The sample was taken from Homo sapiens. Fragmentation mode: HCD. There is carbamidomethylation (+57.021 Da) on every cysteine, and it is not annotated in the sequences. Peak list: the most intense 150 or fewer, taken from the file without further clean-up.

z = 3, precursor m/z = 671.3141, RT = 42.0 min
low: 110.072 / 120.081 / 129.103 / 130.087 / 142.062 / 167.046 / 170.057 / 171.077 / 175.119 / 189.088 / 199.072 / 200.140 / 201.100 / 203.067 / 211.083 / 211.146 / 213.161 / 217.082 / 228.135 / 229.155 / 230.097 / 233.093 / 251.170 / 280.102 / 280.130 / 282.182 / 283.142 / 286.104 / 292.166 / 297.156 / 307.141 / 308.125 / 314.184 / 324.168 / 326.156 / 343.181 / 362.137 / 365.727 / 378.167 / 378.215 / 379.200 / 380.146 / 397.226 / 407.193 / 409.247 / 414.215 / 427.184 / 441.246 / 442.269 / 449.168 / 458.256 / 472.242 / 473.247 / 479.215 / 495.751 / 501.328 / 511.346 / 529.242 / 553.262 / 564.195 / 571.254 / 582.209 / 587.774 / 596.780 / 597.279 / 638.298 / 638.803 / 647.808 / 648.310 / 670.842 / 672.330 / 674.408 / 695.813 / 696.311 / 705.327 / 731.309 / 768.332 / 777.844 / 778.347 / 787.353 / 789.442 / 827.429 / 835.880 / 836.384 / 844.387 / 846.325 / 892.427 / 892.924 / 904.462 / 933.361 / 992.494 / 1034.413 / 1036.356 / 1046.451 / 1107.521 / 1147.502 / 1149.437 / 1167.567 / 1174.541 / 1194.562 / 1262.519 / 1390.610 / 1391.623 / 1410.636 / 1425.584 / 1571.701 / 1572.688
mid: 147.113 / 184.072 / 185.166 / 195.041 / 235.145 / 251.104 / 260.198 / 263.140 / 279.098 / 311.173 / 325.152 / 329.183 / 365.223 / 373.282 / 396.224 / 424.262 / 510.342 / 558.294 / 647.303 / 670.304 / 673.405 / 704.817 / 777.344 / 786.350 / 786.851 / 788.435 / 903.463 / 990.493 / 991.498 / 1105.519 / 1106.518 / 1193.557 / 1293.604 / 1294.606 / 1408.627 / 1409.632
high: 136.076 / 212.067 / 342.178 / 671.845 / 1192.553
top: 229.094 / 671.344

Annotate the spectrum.
ion	m/z
y1 +K	147.113
y2 +L	260.198
y3 +L	373.282
y4 +H	510.342
y5 +Y	673.405
y6 +D	788.435
y7 +D	903.463
y8 +S	990.493
y8^2+	495.751
y9 +D	1105.519
y9^2+	553.262
y10 +S	1192.553
y10^2+	596.780
y11 +T	1293.604
y11^2+	647.303
y12 +D	1408.627
y12^2+	704.817
y13 +Y	1571.701
y13^2+	786.350
y14^2+ +V	835.880
y15^2+ +L	892.427
b2 +NN	229.094
b3 +L	342.178
b4 +V	441.246
y1-18	129.103
y1-17	130.087
y10-18	1174.541
y10-18^2+	587.774
y11-18^2+	638.298
y12-18	1390.610
y12-18^2+	695.813
y13-18^2+	777.344
b2-18	211.083
b2-17	212.067
b3-18	324.168
b3-17	325.152
a2	201.100
a3	314.184
int(TS-18)	171.077
int(LV-28)	185.166
int(TS)	189.088
int(DT-18)	199.072
int(NL-28)	200.140
int(SD)	203.067
int(LV)	213.161
int(DT)	217.082
int(NL)	228.135
int(VY-28)	235.145
int(YD-28)	251.104
int(VY)	263.140
int(YD)	279.098
int(YDT-18)	362.137
int(VYD)	378.167
int(YDT)	380.146
int(YHL)	414.215
int(VYDT)	479.215
int(DYHL)	529.242
H immonium	110.072
Y immonium	136.076
b2 13C	230.097
int(YD) 13C	280.102
b3-17 13C	326.156
b3 13C	343.181
y4 13C	511.346
y10^2+ 13C	597.279
y11-18^2+ 13C	638.803
y11^2+ 13C	647.808
y11^2+ 13C2	648.310
y5 13C	674.408
y12-18^2+ 13C	696.311
y13-18^2+ 13C	777.844
y13-18^2+ 13C2	778.347
y13^2+ 13C	786.851
y13^2+ 13C2	787.353
y6 13C	789.442
y14^2+ 13C	836.384
y15^2+ 13C	892.924
y7 13C	904.462
y8 13C	991.498
y8 13C2	992.494
y9 13C	1106.518
y9 13C2	1107.521
y10 13C	1193.557
y10 13C2	1194.562
y11 13C	1294.606
y12-18 13C	1391.623
y12 13C	1409.632
y12 13C2	1410.636

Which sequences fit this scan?
NNLVYDTSDSDDYHLLK
Estimated probability: 0.99